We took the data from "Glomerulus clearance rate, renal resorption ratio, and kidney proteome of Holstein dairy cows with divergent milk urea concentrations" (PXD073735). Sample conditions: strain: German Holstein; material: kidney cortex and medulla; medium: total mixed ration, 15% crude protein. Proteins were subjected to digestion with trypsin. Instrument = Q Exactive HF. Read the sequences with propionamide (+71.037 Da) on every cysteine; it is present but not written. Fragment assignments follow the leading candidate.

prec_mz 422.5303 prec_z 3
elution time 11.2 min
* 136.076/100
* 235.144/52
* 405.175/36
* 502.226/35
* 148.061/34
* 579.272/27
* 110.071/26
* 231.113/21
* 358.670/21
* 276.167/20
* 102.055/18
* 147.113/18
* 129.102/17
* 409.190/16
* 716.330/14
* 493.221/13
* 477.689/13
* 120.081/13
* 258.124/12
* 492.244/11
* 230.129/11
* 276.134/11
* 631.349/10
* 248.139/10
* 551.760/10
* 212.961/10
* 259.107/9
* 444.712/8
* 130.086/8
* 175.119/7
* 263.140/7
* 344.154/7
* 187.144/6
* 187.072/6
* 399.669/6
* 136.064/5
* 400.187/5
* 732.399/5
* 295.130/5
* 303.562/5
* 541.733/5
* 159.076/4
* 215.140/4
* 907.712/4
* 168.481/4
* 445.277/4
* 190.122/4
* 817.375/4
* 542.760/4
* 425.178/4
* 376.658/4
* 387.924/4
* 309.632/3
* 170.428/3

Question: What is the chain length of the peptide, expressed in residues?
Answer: The peptide is 11 residues long.

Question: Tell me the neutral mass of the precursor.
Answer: 1264.569 Da = 3 × (m/z − 1.00728).

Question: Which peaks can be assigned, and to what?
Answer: 102.055: imm(E), 110.071: imm(H), 136.076: imm(Y), 159.076: internal-DA-28, 175.119: y1, 187.072: internal-DA, 235.144: a2, 263.140: b2, 276.167: y2, 344.154: b6(2+), 358.670: y6(2+), 400.187: y7-18(2+), 409.190: y7(2+), 425.178: internal-DATH, 444.712: y8(2+), 492.244: y4, 493.221: y9-18(2+), 502.226: y9(2+), 542.760: y10-18(2+), 551.760: y10(2+), 579.272: y5, 716.330: y6, 817.375: y7

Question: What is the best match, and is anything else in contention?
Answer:
  YVDATHSSETR (secure)

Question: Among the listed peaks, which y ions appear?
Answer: y1, y2, y4, y5, y6, y7, y8, y9 and y10.